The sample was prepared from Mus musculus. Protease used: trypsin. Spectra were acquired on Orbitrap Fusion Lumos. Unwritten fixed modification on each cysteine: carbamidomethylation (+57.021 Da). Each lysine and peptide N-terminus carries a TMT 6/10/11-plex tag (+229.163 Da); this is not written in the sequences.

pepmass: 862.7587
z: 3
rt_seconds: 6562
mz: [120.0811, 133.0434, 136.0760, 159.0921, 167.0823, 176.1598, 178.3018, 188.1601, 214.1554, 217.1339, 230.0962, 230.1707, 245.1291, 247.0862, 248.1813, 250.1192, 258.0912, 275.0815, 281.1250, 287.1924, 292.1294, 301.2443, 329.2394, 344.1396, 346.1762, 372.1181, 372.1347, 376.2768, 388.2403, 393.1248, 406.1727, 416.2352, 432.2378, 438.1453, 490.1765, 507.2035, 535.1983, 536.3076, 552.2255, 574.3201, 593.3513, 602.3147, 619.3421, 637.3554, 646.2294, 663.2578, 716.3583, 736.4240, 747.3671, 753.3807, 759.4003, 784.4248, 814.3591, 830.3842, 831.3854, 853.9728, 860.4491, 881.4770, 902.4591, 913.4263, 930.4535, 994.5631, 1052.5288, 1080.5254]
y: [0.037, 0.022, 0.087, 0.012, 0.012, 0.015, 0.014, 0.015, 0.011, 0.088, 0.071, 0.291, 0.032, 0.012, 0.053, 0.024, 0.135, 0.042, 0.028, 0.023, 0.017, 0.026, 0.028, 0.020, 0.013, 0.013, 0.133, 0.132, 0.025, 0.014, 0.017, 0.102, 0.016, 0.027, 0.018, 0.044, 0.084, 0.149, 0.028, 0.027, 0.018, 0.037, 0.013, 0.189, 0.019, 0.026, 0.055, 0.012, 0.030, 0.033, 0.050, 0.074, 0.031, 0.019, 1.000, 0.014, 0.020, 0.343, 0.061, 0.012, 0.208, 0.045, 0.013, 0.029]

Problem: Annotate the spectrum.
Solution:
mz,ion
120.0811,immonium F
133.0434,immonium C(cam)
136.0760,immonium Y
159.0921,immonium W
217.1339,int PF-CO
230.0962,int PC-CO
230.1707,cleaved tag
245.1291,int PF
247.0862,int CN-CO
258.0912,int PC
275.0815,int CN
287.1924,b1+
292.1294,int YQ
346.1762,int PFT
372.1347,int PCN
376.2768,y1+
388.2403,a2+
406.1727,int NYQ
416.2352,b2+
432.2378,y5-H2O++
438.1453,int CNY
535.1983,int PCNY
536.3076,y2+
574.3201,a3+
602.3147,b3+
619.3421,y3-H2O+
637.3554,y3+
663.2578,int PCNYQ
716.3583,b4+
784.4248,y4+
814.3591,b5-NH3+
831.3854,b5+
881.4770,y5+
902.4591,a6+
913.4263,b6-NH3+
930.4535,b6+
994.5631,y6+

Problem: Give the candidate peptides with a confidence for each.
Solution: GEWNDVPCNYQLPFTCK
Match confidence: secure

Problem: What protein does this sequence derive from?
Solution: Aggrecan core protein (Acan, Q61282), residues 2027 to 2043.